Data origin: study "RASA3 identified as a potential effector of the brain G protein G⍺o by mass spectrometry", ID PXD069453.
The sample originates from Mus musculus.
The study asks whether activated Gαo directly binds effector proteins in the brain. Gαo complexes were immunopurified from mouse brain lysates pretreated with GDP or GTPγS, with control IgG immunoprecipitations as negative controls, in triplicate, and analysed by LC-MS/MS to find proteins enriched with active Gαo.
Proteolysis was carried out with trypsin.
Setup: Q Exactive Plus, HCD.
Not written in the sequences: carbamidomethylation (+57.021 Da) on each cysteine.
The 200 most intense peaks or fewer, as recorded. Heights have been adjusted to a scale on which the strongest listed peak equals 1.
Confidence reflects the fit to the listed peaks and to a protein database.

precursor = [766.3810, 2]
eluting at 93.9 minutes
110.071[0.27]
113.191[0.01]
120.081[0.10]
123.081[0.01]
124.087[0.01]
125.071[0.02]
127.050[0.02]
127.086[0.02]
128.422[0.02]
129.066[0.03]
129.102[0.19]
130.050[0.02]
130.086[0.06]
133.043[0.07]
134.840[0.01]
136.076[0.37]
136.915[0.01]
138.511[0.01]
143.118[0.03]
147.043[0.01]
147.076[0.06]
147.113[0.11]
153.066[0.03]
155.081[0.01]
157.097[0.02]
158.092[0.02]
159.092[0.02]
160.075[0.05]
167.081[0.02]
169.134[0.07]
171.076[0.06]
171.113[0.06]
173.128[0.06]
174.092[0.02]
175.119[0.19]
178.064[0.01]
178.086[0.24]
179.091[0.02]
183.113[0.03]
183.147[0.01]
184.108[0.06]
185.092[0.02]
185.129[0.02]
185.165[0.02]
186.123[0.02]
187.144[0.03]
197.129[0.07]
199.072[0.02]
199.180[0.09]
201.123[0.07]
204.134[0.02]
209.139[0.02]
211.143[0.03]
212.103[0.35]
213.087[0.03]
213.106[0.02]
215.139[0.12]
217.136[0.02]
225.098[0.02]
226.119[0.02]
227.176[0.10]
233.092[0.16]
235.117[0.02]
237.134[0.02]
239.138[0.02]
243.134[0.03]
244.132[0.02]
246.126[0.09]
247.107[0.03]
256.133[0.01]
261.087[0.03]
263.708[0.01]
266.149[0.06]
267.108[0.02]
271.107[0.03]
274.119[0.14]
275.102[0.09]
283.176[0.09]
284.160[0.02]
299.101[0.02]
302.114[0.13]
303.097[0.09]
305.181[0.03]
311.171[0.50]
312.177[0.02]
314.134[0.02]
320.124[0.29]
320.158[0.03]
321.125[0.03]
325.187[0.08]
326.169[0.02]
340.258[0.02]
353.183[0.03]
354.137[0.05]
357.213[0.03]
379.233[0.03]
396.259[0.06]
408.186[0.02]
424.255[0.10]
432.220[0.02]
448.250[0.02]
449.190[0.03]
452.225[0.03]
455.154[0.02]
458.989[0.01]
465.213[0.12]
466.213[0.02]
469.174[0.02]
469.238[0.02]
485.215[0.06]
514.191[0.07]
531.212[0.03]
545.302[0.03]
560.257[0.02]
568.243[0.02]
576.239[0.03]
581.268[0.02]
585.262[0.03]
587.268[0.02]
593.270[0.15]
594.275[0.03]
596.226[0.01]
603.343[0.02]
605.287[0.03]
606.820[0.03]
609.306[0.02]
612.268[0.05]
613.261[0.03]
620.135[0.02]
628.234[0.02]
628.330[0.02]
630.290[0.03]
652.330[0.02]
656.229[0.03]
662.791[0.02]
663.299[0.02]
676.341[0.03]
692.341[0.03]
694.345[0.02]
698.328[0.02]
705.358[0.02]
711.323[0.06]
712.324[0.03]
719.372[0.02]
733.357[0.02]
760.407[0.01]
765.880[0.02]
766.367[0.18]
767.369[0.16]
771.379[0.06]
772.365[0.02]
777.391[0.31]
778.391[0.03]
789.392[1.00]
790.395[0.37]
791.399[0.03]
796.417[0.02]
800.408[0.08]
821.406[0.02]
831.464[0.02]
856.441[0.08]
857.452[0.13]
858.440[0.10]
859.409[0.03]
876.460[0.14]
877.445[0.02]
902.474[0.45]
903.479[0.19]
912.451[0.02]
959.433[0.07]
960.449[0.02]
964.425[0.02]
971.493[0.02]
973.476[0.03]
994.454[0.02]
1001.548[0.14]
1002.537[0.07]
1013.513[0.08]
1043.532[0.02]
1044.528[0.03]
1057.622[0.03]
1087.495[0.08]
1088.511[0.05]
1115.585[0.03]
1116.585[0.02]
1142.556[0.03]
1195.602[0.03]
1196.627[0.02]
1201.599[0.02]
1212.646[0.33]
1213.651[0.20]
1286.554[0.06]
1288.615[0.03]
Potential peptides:
  [Acetyl]-YNPNVLPVQCTGK, probability 0.55
Identified fragments: 147.113 y1, 204.134 y2, 305.181 y3, 465.213 y4, 593.270 y5, 692.341 y6, 789.392 y7, 902.474 y8, 1001.548 y9, 1115.585 y10, 1212.646 y11, 606.820 y11++, 320.124 b2, 531.212 b4, 630.290 b5, 129.102 y1-H2O, 130.086 y1-NH3, 186.123 y2-H2O, 576.239 y5-NH3, 771.379 y7-H2O, 772.365 y7-NH3, 1195.602 y11-NH3, 302.114 b2-H2O, 303.097 b2-NH3, 514.191 b4-NH3, 612.268 b5-H2O, 613.261 b5-NH3, 178.086 a1, 169.134 PV-CO internal, 183.147 LP-CO internal, 184.108 NP-CO internal, 197.129 PV internal, 211.143 LP internal, 212.103 NP internal, 311.171 PNV internal, 325.187 PVQ internal, 424.255 PNVL internal, 485.215 PVQC internal, 133.043 imm. C(cam), 136.076 imm. Y, 179.091 a1 isotope, 213.106 NP internal isotope, 312.177 PNV internal isotope, 321.125 b2 isotope, 466.213 y4 isotope, 594.275 y5 isotope, 790.395 y7 isotope, 791.399 y7 2nd isotope, 903.479 y8 isotope, 1116.585 y10 isotope, 1213.651 y11 isotope